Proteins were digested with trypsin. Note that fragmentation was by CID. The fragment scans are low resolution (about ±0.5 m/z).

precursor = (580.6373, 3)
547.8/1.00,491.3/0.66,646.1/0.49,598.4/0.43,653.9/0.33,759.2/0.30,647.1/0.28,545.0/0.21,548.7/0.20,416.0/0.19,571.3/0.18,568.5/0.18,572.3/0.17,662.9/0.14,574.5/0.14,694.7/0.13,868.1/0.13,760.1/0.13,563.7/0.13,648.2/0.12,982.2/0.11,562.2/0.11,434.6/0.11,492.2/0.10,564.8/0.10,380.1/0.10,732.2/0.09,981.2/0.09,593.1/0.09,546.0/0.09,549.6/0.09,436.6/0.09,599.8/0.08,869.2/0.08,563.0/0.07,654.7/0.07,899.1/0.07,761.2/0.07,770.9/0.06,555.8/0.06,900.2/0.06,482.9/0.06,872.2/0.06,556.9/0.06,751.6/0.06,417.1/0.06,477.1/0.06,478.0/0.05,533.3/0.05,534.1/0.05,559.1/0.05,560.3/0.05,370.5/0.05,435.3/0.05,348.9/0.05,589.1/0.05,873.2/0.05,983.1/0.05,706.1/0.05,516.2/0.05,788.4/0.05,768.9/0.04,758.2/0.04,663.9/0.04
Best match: HLNLDFQLITEPDGK (prob. 99%)
Mods: none
Elemental formula: C78H122N20O25
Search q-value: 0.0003
Neutral mass: 1738.890 Da
Peaks accounted for: 370.5 is b6 2+; 380.1 is y7 2+; 416.0 is y4; 417.1 is y4 iso1; 434.6 is b7 2+; 436.6 is y8 2+; 491.3 is b8 2+; 545.0 is y5; 546.0 is y5 iso1; 547.8 is b9 2+; 593.1 is b5; 598.4 is b10 2+; 646.1 is y6; 653.9 is b11-H2O 2+; 662.9 is b11 2+; 759.2 is y7; 760.1 is y7 iso1; 768.9 is b13 2+; 868.1 is b7; 869.2 is b7 iso1; 981.2 is b8